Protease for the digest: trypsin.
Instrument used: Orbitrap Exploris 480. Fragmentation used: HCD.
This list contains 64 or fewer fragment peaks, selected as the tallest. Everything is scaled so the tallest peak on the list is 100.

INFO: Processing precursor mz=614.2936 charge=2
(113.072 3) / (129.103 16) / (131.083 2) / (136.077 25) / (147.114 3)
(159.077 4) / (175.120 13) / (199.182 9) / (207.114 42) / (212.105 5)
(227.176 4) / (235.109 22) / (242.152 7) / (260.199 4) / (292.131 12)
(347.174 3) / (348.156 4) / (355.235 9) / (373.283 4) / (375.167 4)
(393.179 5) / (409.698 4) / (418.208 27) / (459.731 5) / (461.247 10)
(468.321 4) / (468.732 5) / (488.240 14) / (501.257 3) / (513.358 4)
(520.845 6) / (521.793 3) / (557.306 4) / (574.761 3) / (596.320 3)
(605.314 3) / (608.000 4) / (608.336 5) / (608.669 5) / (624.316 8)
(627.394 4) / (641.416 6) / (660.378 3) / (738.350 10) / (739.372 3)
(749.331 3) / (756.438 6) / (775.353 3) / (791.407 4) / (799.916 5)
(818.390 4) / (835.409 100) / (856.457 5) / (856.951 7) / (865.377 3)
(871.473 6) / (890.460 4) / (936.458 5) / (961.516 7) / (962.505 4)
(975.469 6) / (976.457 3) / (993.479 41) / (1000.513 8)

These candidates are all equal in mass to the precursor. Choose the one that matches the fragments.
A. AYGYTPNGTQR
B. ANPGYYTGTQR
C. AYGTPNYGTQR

Option C, AYGTPNYGTQR.

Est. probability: 99%
Peak assignments:
131.083: int(GT-CO)
136.077: imm(Y)
159.077: int(GT)
175.120: y1
207.114: a2
212.105: int(PN)
235.109: b2
292.131: b3
375.167: b4-H2O
393.179: b4
409.698: y7-NH3²⁺
418.208: y7²⁺
459.731: y8-H2O²⁺
461.247: y4
468.732: y8²⁺
488.240: y9-H2O²⁺
624.316: y5
738.350: y6
749.331: b7-H2O
818.390: y7-NH3
835.409: y7
936.458: y8
975.469: y9-H2O
976.457: y9-NH3
993.479: y9